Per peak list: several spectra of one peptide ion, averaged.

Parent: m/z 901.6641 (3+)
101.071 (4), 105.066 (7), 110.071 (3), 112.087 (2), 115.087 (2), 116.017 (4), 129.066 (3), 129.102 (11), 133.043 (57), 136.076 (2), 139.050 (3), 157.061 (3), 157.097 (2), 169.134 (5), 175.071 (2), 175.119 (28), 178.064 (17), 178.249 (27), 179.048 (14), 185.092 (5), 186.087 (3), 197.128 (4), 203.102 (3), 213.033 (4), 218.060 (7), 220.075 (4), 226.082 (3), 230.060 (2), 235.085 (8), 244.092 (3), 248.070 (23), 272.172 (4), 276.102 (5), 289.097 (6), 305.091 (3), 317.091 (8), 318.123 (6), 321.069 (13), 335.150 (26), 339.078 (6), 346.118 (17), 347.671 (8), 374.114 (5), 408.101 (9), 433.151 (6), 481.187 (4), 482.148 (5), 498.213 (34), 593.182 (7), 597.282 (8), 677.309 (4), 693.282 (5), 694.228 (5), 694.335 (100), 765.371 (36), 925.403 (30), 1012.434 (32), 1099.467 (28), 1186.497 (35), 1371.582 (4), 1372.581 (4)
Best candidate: SC(cam)C(cam)GQTSC(cam)GSSC(cam)GQSSSC(cam)APVYC(cam)R
Match probability: 0.99
Mods: carbamidomethylation on C2, carbamidomethylation on C3, carbamidomethylation on C8, carbamidomethylation on C12, carbamidomethylation on C18 and carbamidomethylation on C23; Formula: C99H159N35O42S6; Theoretical neutral mass: 2701.9706 Da; Explained intensity: 78%; Residues the ladder does not order: S1-C2, G4-Q5, S7-C12, G13-Q14
Ions assigned: 175.119 (y1), 335.150 (y2), 498.213 (y3), 597.282 (y4), 694.335 (y5), 347.671 (y5²⁺), 765.371 (y6), 925.403 (y7), 1012.434 (y8), 1099.467 (y9), 1186.497 (y10), 1371.582 (y12), 248.070 (b2), 408.101 (b3), 593.182 (b5), 694.228 (b6), 318.123 (y2-NH3), 481.187 (y3-NH3), 677.309 (y5-NH3), 230.060 (b2-H2O), 220.075 (a2), 157.061 (int SS-H2O), 169.134 (int PV-CO), 175.071 (int SS), 186.087 (int GQ), 197.128 (int PV), 218.060 (int C(cam)G), 305.091 (int SC(cam)G), 321.069 (int C(cam)C(cam)), 346.118 (int C(cam)GQ), 433.151 (int SC(cam)GQ), 101.071 (imm(Q)), 112.087 (imm(R-NH3)), 133.043 (imm(C(cam))), 136.076 (imm(Y)), 1372.581 (y12 M+1)

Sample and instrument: Taxonomy: Homo sapiens. For these spectra the fragmentation method was HCD.